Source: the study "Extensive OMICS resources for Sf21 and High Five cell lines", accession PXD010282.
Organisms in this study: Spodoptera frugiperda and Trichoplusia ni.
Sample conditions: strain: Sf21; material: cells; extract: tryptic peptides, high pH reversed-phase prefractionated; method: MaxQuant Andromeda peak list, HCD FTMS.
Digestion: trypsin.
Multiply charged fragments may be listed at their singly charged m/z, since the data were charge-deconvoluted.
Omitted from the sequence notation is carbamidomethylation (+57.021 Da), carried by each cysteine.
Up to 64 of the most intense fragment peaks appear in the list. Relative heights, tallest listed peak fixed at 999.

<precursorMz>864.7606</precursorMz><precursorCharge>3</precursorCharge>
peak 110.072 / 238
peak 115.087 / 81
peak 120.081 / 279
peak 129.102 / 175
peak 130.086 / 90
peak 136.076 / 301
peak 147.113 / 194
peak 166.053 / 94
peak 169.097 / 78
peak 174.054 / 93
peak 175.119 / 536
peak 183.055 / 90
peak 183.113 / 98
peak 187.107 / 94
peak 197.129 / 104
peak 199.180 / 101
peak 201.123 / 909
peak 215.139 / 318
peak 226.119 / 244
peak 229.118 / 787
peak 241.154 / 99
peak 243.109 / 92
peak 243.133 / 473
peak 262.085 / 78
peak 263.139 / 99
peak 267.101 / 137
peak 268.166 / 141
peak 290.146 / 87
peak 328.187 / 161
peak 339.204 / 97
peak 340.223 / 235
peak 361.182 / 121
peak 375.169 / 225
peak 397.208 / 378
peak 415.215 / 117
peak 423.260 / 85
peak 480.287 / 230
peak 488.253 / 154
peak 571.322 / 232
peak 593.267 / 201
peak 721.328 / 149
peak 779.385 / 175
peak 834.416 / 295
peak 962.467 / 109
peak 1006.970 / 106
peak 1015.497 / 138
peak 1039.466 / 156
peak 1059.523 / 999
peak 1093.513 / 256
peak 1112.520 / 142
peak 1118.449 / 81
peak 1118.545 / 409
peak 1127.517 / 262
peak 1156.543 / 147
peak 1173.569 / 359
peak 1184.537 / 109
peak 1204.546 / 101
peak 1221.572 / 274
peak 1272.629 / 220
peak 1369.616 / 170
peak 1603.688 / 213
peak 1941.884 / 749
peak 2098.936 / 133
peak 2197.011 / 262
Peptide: DLVSVLQEANQVVNPQLQTMADR with an aluminium ion in place of three protons (+23.958 Da) (unlocalised)
Estimated confidence: very likely
Peak identities: internal VS-18 169.097, y1 175.119, internal VS 187.107, a2 201.123, internal PQ 226.119, b2 229.118, internal NQ 243.109, y2 290.146, b3 328.187, internal PQL 339.204, y3 361.182, b4-18 397.208, b4 415.215, y5 593.267, y6 721.328, y7 834.416, y8 962.467, y9 1059.523, b10 1093.513, y10-17 1156.543, y10 1173.569, b11-17 1204.546, b11 1221.572, y11 1272.629